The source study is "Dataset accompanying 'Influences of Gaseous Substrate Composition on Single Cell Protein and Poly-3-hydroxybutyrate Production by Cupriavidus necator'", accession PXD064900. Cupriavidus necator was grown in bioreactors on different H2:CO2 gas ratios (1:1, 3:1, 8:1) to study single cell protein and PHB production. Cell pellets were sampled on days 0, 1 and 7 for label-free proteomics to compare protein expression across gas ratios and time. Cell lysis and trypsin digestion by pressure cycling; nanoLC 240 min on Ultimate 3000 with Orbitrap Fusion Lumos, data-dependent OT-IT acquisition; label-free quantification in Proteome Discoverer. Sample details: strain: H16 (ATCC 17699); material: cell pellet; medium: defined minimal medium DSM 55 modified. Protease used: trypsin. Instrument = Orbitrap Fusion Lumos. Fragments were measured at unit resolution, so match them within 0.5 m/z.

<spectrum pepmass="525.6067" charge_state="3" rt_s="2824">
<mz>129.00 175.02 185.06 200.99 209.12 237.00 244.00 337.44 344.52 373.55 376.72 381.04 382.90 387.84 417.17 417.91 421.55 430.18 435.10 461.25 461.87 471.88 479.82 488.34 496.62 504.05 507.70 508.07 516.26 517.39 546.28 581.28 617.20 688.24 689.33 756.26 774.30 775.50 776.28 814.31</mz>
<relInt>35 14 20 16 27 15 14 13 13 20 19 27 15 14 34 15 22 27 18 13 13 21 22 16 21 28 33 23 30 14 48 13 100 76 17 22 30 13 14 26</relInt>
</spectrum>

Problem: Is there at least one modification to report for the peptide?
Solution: No, there is none to report.

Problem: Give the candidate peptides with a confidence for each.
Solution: VLHHADTLAAENQR 99%

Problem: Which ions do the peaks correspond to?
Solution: y1+ = 175.02, a2+ = 185.06, y3++ = 209.12, b4++ = 244.00, b7++ = 387.84, y3+ = 417.17, b9++ = 479.82, y4+ = 546.28, y5+ = 617.20, y6+ = 688.24, y6+ iso1 = 689.33, b7-H2O+ = 756.26, b7+ = 774.30

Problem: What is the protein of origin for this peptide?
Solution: ATPase (H16_A2973, Q0K7H2), residues 15 to 28.